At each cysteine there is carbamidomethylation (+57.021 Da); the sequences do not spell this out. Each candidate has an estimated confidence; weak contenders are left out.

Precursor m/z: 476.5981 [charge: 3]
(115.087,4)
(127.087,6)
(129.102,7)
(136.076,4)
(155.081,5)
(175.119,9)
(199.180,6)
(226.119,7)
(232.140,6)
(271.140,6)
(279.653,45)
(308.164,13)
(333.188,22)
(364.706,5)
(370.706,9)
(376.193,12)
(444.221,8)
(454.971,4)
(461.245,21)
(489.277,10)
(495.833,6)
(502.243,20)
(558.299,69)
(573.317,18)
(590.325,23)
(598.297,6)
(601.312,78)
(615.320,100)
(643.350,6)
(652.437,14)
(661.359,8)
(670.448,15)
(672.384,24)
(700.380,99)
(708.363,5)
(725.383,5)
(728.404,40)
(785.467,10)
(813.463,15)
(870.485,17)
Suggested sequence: DRVMVVLGPQTGR (very strong, 99%)
Mods: none | Calculated monoisotopic mass: 1426.7715 Da | Matched intensity: 82% | From protein: G-patch domain and KOW motifs-containing protein (GPKOW, Q92917) | Protein positions: 420-432
Peaks accounted for: int GP-CO at 127.09, int GP at 155.08, y(1) at 175.12, int PQ at 226.12, y(2) at 232.14, y(5)-NH3++ at 271.14, y(5)++ at 279.65, y(6)++ at 308.16, y(3) at 333.19, y(7)++ at 364.71, y(4)-NH3 at 444.22, y(4) at 461.25, b(4) at 502.24, y(5) at 558.30, a(5) at 573.32, y(6)-NH3 at 598.30, b(5) at 601.31, y(6) at 615.32, a(6) at 672.38, b(6) at 700.38, y(7) at 728.40, a(7) at 785.47, b(7) at 813.46, b(8) at 870.49

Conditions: Sampled organism(s): Homo sapiens. Which fragmentation method? HCD.